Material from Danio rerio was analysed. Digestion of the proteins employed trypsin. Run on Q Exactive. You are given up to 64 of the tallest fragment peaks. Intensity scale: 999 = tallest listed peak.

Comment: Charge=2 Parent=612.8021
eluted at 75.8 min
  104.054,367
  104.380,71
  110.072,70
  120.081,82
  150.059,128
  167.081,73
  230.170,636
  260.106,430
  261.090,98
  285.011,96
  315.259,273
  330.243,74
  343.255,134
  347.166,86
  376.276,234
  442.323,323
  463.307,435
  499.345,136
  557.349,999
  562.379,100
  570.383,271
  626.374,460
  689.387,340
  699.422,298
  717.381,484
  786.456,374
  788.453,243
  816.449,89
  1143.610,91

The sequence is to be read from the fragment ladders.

The neutral mass is 1223.590 Da for the 2+ precursor at m/z 612.8021.

Beginning at a proton (1.007), read the b ions from the N-terminus:
b1 343.255: +342.248 = L/I with the terminal +229.16
b2 442.323: +99.068 = V
b3 557.349: +115.026 = D
b4 717.381: +160.032 = C(+57.02)
b5 816.449: +99.068 = V
The gap from the last b ion to the whole peptide (MH+, less water) is 390.14, which corresponds to a gap, left open

Combined: [+229.1629]-LVDC[+57.0215]V<390.14>. These steps give only the mass of each gap. L is written for L/I.

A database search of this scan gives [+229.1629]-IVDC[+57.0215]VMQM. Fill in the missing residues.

390.14 Da is MQM, whose residues add up to 390.140.
Total: 1223.592 Da calculated, 1223.590 Da from the precursor.

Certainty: 0.99
Labelled peaks:
- immonium M, 104.054
- y1, 150.059
- cleaved tag, 230.170
- y2-18, 260.106
- y2-17, 261.090
- a1, 315.259
- b1, 343.255
- b2, 442.323
- b3, 557.349
- a4, 689.387
- b4, 717.381
- a5, 788.453
- b5, 816.449